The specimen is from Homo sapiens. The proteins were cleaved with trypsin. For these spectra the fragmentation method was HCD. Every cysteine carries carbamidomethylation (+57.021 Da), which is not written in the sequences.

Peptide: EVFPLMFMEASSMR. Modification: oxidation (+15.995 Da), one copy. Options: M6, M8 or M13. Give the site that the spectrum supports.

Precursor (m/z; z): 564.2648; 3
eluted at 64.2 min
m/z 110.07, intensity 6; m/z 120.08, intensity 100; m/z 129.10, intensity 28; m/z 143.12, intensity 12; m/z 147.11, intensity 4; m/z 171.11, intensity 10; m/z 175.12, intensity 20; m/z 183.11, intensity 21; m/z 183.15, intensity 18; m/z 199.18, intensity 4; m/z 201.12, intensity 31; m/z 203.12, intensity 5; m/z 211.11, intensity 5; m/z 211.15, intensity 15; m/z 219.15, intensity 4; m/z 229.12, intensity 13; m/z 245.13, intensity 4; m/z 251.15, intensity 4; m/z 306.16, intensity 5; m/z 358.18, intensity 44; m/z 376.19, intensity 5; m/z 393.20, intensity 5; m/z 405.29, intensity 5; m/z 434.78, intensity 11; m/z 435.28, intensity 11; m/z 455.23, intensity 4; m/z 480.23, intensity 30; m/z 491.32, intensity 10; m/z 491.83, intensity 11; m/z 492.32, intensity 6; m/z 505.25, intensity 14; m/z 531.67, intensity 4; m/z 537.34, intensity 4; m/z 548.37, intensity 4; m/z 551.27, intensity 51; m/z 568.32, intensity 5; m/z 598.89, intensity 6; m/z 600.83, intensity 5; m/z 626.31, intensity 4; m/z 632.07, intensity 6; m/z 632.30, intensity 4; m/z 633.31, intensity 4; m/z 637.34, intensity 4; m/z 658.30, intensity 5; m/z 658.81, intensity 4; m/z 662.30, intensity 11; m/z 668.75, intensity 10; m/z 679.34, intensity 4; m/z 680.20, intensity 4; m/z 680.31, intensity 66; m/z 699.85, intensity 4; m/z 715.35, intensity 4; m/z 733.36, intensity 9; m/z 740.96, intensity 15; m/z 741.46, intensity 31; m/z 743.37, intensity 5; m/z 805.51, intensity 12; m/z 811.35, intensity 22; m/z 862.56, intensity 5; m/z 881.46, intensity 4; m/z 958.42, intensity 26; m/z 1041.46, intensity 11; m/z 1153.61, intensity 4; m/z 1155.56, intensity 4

Judged by b(6) at 733.36, y(7) at 811.35 and y(8) at 958.42, the fit is to M6 and not to M8. y(4) at 480.23, y(5) at 551.27 and y(6) at 680.31: consistent with M6, not with M13. The peptide is EVFPLM[Oxidation]FMEASSMR, with the modification on M6.

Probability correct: 0.99
Annotation: 120.08 = F immonium, 175.12 = y(1), 183.15 = int. PL-CO, 201.12 = a(2), 211.11 = b(2)-H2O, 211.15 = int. PL, 229.12 = b(2), 245.13 = int. FP, 306.16 = y(2), 358.18 = b(3)-H2O, 376.19 = b(3), 393.20 = y(3), 455.23 = b(4)-H2O, 480.23 = y(4), 505.25 = int. FPLM[Oxidation], 551.27 = y(5), 568.32 = b(5)-H2O, 658.30 = y(11)^2, 662.30 = y(6)-H2O, 680.31 = y(6), 715.35 = b(6)-H2O, 733.36 = b(6), 811.35 = y(7), 958.42 = y(8), 1041.46 = y(9)-CH4SO